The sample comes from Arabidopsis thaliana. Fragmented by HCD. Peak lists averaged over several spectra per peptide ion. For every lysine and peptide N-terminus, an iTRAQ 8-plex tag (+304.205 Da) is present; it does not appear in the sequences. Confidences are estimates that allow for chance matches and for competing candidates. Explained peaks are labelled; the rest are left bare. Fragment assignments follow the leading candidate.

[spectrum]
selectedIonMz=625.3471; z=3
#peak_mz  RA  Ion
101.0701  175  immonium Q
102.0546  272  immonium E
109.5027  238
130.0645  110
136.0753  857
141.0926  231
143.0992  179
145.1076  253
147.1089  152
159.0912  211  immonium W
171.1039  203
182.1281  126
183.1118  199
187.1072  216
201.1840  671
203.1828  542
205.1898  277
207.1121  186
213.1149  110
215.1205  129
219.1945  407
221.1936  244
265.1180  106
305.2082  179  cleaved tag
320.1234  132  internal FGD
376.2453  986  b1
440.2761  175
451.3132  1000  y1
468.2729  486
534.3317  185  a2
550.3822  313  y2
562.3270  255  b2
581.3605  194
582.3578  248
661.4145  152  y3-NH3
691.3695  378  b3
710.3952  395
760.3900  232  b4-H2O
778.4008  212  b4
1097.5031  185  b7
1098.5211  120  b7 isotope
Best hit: AWESFGDVQVK
Confidence: 0.99
Other contenders: none
Calculated mass: 1873.0195 Da | Intensity explained: 42% | Bond coverage: 7 of 10 | From protein: Succinate dehydrogenase [ubiquinone] flavoprotein subunit 1, mitochondrial (SDH1-1, O82663) | Species: Arabidopsis thaliana